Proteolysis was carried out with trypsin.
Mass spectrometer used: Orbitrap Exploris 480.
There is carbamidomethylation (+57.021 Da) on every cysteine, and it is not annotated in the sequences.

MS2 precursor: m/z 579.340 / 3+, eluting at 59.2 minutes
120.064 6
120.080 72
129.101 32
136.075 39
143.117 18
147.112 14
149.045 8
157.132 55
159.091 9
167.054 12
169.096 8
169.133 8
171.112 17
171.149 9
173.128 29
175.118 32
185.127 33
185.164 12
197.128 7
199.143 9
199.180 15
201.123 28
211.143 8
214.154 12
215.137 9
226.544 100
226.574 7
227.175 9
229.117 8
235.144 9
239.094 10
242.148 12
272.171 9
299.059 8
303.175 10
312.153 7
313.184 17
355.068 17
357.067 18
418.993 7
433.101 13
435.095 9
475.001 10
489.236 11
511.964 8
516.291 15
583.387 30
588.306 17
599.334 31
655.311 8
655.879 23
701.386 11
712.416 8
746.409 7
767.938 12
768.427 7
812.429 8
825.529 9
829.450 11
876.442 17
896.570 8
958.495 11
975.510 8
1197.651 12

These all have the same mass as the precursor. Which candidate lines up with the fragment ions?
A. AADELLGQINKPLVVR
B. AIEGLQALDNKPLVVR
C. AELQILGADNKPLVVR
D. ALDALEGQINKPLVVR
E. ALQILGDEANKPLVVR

It's E: ALQILGDEANKPLVVR. Per candidate, the matched b and y ions number 3 for A, 4 for B, 3 for C, 4 for D and 10 for E.

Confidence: 99%
Assigned peaks:
175.12  y1
583.39  y5
825.53  y7
896.57  y8
1197.65  y11
599.33  y11(2+)
655.88  y12(2+)
712.42  y13(2+)
185.13  b2
313.18  b3
767.94  y14-NH3(2+)
157.13  a2